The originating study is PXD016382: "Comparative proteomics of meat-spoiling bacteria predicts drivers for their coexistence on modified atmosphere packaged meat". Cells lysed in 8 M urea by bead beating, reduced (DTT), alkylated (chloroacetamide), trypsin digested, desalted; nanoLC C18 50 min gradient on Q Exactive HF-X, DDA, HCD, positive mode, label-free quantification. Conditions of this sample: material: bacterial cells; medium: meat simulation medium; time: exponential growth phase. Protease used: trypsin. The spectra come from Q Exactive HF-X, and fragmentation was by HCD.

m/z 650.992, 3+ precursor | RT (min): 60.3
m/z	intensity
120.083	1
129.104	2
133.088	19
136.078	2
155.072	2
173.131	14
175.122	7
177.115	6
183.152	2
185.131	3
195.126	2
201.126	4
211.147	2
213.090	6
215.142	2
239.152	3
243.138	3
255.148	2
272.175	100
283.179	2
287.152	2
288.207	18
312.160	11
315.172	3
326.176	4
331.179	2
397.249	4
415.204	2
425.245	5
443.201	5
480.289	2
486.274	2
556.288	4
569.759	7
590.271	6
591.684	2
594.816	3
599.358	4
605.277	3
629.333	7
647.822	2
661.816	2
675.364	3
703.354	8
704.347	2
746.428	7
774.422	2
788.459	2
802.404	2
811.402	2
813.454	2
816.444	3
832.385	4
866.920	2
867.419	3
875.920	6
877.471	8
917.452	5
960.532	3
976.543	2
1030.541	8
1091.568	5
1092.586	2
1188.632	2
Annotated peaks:
ion	m/z
a2	173.131
y1	175.122
b2	201.126
y2	288.207
b3-H2O	312.160
y5²⁺	315.172
y5	629.333
y14-H2O²⁺	802.404
y14²⁺	811.402
y7	813.454
y15-H2O²⁺	866.920
y15-NH3²⁺	867.419
y15²⁺	875.920
Best hit: TVEELVSNLDAIPEDIR, carrying a calcium ion in place of two protons (+37.947 Da) at an undetermined site
Probability: 40%
Competing matches: none